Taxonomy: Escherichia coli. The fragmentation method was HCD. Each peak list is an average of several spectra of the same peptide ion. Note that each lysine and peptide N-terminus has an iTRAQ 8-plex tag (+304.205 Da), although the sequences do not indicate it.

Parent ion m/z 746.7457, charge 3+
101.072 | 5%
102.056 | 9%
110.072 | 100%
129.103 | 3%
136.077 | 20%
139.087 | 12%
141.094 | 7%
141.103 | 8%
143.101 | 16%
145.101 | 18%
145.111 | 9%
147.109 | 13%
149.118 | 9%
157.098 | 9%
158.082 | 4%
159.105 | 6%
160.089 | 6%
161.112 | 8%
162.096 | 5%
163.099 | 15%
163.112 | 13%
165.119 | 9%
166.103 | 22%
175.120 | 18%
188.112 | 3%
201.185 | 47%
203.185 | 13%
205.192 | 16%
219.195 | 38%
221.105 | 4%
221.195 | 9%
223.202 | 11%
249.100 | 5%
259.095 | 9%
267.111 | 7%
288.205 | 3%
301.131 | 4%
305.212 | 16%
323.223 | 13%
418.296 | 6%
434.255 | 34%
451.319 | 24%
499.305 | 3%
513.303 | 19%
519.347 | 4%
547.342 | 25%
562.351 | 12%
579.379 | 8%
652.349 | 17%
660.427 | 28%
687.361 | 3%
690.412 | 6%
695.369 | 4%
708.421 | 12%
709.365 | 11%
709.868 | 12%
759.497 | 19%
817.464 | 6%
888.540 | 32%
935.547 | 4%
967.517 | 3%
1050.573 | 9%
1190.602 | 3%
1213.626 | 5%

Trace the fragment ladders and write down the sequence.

The precursor m/z of 746.7457 at charge 3+ translates to a neutral mass of 2237.215 Da.

y-ion series, C-terminus onward, starting at 19.018 (water plus a proton):
y1 451.319: +432.301 = K(+304.21)
y2 579.379: +128.060 = Q
y3 708.421: +129.042 = E
y5 935.547: +227.126 = a gap that fits A + R, or L/I + N, or Q + V (order open)
y6 1050.573: +115.026 = D
y7 1213.626: +163.053 = Y
MH+ exceeds the last y ion by 1024.60, corresponding to a gap that this step does not resolve

Beginning at a proton (1.007), read the b ions from the N-terminus:
b1 434.255: +433.248 = E with the terminal +304.21
b2 547.342: +113.087 = L/I
b3 660.427: +113.085 = L/I
b4 759.497: +99.070 = V
b5 888.540: +129.043 = E

Across the two ladders, b 888.540 to the complement of y 1213.626: 137.06 = H

From these steps alone: ELLVEHYD[227.126 Da]EQK. Read L as L or I.

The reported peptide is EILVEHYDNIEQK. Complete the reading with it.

The gap of 227.126 is NI, calculated 227.127.
The whole peptide comes to 2237.215 Da, against 2237.215 measured.

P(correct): 99%
Identified fragments:
451.32: y1
579.38: y2
708.42: y3
935.55: y5
1050.57: y6
1213.63: y7
434.26: b1
547.34: b2
660.43: b3
759.50: b4
888.54: b5
513.30: b6 2+
652.35: b8 2+
709.37: b9 2+
562.35: y2-NH3
690.41: y3-H2O
519.35: a2
249.10: internal EH-H2O
267.11: internal EH
301.13: internal HY
101.07: imm(Q)
102.06: imm(E)
110.07: imm(H)
136.08: imm(Y)
305.21: cleaved tag
709.87: b9 2+ 13C